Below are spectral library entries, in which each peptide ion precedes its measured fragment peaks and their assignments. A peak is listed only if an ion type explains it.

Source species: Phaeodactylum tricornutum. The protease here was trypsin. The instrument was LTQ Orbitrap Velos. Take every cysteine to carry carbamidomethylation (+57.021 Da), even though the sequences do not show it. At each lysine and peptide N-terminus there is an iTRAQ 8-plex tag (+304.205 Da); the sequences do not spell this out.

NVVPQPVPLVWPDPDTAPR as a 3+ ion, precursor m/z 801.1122
101.071: 3 (Q immonium), 159.092: 12 (W immonium), 169.134: 23 (VP-CO internal)
175.119: 9 (y1), 183.149: 12 (PL-CO internal), 197.129: 6 (VP internal)
211.144: 32 (PL internal), 213.089: 4 (PD internal), 226.119: 32 (PQ internal)
272.173: 4 (y2), 310.212: 19 (VPL internal), 325.187: 6 (VPQ internal)
419.256: 7 (b1), 422.242: 6 (VPQP internal), 444.257: 20 (y4)
490.327: 6 (a2), 496.294: 4 (PLVW internal), 518.321: 34 (b2)
527.757: 5 (y9(2+)), 617.390: 100 (b3), 656.337: 74 (y6)
842.499: 70 (b5), 868.415: 47 (y8), 1010.627: 4 (a7)
1038.620: 30 (b7), 1054.496: 31 (y9), 1153.551: 9 (y10)
1346.672: 4 (y12-NH3), 1363.702: 34 (y12)
Confidence: almost certain

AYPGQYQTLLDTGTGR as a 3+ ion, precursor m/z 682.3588
136.075: 100 (Y immonium), 158.091: 18 (y1-NH3), 175.118: 54 (y1)
283.139: 34 (PGQ internal), 305.208: 31 (cleaved tag), 376.244: 76 (b1)
473.249: 25 (y5-H2O), 491.254: 44 (y5), 511.314: 18 (a2)
539.306: 89 (b2), 606.280: 51 (y6), 693.372: 14 (b4)
701.355: 16 (y7-H2O), 719.362: 42 (y7), 821.434: 67 (b5)
832.465: 20 (y8), 933.497: 25 (y9)
Confidence: almost certain